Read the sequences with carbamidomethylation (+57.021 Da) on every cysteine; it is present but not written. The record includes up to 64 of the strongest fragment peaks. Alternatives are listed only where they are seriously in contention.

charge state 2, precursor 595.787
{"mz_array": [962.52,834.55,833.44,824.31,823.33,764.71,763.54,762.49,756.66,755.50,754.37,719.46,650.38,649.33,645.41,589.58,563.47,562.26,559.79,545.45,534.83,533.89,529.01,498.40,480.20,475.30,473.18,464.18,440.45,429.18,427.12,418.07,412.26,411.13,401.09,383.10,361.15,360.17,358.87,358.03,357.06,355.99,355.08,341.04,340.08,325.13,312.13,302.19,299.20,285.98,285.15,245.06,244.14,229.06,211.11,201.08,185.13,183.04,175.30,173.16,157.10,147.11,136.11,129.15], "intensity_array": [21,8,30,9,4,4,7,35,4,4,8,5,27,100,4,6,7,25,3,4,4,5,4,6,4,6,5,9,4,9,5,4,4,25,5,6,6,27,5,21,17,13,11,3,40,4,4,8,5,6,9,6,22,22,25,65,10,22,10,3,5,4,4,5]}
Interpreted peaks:
ion	m/z
y1	175.30
y3	360.17
y4	475.30
y5	562.26
y6	649.33
y6^2	325.13
y7	762.49
y8	833.44
y9	962.52
b2	229.06
b3	358.03
b4	429.18
y1-18	157.10
y2-18	285.15
b2-18	211.11
b3-18	340.08
b4-18	411.13
a2	201.08
b3 iso1	358.87
y3 iso1	361.15
b4-18 iso1	412.26
y6 iso1	650.38
y7 iso1	763.54
y8 iso1	834.55
Peptide call: EVEALSSDGQR
Reliability: 99%
Calculated monoisotopic mass: 1189.5575 Da
Bond coverage: 8 of 10
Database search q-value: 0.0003
Protein match: MCE family protein (KEC54_04460, A0A1P8QK54)
Protein positions: 316-326
Stretches of unproven order: E1-V2, G9-Q10

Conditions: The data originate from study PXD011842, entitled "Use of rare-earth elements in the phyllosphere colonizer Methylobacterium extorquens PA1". The sample originates from Methylorubrum extorquens PA1. Conditions of this sample: strain: PA1; material: bacterial cells. Digestion protease: trypsin. Acquisition details: instrument Orbitrap Fusion, fragmentation HCD. Fragments were measured at unit resolution, so match them within 0.5 m/z.